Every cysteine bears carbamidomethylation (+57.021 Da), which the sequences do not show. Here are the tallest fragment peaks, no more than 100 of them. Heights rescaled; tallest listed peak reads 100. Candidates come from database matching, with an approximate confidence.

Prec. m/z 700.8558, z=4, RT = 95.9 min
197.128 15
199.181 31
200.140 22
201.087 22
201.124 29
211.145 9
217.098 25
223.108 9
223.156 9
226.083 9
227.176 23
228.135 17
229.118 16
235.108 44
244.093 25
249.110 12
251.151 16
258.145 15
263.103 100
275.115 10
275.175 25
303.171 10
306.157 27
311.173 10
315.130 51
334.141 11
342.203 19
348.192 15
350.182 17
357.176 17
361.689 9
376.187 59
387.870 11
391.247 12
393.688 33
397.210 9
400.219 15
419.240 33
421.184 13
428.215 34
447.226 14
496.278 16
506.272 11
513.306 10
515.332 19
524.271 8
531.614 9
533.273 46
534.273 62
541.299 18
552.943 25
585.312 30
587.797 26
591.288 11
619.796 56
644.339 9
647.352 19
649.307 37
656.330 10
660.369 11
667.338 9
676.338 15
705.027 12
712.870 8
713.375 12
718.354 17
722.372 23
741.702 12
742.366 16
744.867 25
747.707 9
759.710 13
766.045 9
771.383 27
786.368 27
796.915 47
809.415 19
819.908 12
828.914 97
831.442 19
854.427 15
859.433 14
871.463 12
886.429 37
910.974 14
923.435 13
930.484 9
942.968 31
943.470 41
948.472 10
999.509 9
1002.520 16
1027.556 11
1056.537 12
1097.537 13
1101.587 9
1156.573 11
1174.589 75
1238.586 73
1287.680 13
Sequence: FDILAENLLDPAHLPFAHHGVM(ox)GNR [confident, 99%]
Molecular formula: C126H190N36O35S; Monoisotopic mass: 2799.3915 Da; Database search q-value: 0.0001; Protein: Rieske domain-containing protein (CHLRE_17g724600v5, A0A2K3CQJ1); Protein's organism: Chlamydomonas reinhardtii; Neutral mass: 2799.394 Da
Annotated peaks: y6 = 649.307, y7 = 786.368, y7++ = 393.688, y8 = 923.435, y11 = 1238.586, y11++ = 619.796, y12++ = 676.338, y13++ = 744.867, y15++ = 828.914, y15+++ = 552.943, y16++ = 886.429, y16+++ = 591.288, y17++ = 942.968, y18++ = 999.509, y19++ = 1056.537, y20+++ = 747.707, y21++ = 1156.573, y21+++ = 771.383, b2 = 263.103, b3 = 376.187, y6-CH4SO = 585.312, y7-CH4SO = 722.372, y7-CH4SO++ = 361.689, y8-CH4SO = 859.433, y11-CH4SO = 1174.589, y11-CH4SO++ = 587.797, y12-CH4SO = 1287.680, y12-CH4SO++ = 644.339, y13-CH4SO++ = 712.870, y15-CH4SO++ = 796.915, y16-CH4SO++ = 854.427, y17-CH4SO++ = 910.974, b17-H2O++ = 930.484, a2 = 235.108, a3 = 348.192, int. PAH = 306.157, int. AEN = 315.130, int. DIL = 342.203, int. ENL = 357.176, int. LDPA = 397.210, int. PAHL = 419.240, int. DPAH = 421.184, int. LAEN = 428.215, y13-CH4SO++ isotope = 713.375, y17++ isotope = 943.470

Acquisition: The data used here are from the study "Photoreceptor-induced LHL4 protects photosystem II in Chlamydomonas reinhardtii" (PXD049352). Species sampled: Chlamydomonas reinhardtii. Cleavage enzyme: trypsin. What were the spectra measured on? Orbitrap Exploris 480.